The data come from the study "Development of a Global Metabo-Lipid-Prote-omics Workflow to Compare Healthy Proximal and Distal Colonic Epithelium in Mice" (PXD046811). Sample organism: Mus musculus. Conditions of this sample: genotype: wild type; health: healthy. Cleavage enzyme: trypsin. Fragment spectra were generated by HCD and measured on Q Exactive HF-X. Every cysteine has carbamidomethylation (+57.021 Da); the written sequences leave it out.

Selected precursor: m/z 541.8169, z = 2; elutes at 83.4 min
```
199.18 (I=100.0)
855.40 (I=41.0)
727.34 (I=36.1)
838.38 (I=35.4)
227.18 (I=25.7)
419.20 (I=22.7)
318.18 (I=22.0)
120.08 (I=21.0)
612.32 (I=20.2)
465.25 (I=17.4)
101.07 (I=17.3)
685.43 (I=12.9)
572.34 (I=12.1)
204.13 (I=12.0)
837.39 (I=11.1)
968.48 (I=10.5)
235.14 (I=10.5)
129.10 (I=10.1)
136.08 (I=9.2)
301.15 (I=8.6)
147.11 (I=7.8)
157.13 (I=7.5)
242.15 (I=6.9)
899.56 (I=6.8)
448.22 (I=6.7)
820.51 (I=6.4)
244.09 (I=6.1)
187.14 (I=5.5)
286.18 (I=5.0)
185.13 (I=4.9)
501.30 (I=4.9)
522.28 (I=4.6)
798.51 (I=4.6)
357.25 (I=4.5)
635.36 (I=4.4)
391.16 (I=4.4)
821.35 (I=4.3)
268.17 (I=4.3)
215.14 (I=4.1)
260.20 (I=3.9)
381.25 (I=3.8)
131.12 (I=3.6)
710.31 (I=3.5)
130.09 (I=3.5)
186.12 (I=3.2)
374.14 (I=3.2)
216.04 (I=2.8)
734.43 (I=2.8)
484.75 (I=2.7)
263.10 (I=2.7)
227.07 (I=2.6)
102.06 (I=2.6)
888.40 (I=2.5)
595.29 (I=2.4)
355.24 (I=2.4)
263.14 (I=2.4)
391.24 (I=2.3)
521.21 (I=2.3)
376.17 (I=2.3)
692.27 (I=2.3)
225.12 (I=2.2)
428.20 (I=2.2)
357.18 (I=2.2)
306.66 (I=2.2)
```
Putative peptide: YVAVYNLIK (50%)
Precursor neutral mass: 1081.619 Da
Fragment ions:
```
199.18 (I=100.0) ?
855.40 (I=41.0) ?
727.34 (I=36.1) ?
838.38 (I=35.4) ?
227.18 (I=25.7) ?
419.20 (I=22.7) ?
318.18 (I=22.0) ?
120.08 (I=21.0) ?
612.32 (I=20.2) ?
465.25 (I=17.4) ?
101.07 (I=17.3) ?
685.43 (I=12.9) ?
572.34 (I=12.1) ?
204.13 (I=12.0) ?
837.39 (I=11.1) ?
968.48 (I=10.5) ?
235.14 (I=10.5) a2+
129.10 (I=10.1) y1-H2O+
136.08 (I=9.2) Y immonium
301.15 (I=8.6) ?
147.11 (I=7.8) y1+
157.13 (I=7.5) ?
242.15 (I=6.9) ?
899.56 (I=6.8) ?
448.22 (I=6.7) ?
820.51 (I=6.4) y7+
244.09 (I=6.1) ?
187.14 (I=5.5) ?
286.18 (I=5.0) ?
185.13 (I=4.9) ?
501.30 (I=4.9) ?
522.28 (I=4.6) ?
798.51 (I=4.6) ?
357.25 (I=4.5) ?
635.36 (I=4.4) ?
391.16 (I=4.4) ?
821.35 (I=4.3) ?
268.17 (I=4.3) ?
215.14 (I=4.1) ?
260.20 (I=3.9) y2+
381.25 (I=3.8) ?
131.12 (I=3.6) ?
710.31 (I=3.5) ?
130.09 (I=3.5) y1-NH3+
186.12 (I=3.2) ?
374.14 (I=3.2) ?
216.04 (I=2.8) ?
734.43 (I=2.8) ?
484.75 (I=2.7) ?
263.10 (I=2.7) ?
227.07 (I=2.6) ?
102.06 (I=2.6) ?
888.40 (I=2.5) ?
595.29 (I=2.4) ?
355.24 (I=2.4) ?
263.14 (I=2.4) b2+
391.24 (I=2.3) ?
521.21 (I=2.3) ?
376.17 (I=2.3) ?
692.27 (I=2.3) ?
225.12 (I=2.2) ?
428.20 (I=2.2) ?
357.18 (I=2.2) ?
306.66 (I=2.2) ?
```
Likely co-fragmented peptide: LLQDFFNGK (2+), giving 204.13 y2+, 227.18 b2+, 318.18 y3+, 355.24 b3+, 465.25 y4+, 612.32 y5+, 727.34 y6+, 855.40 y7+, 968.48 y8+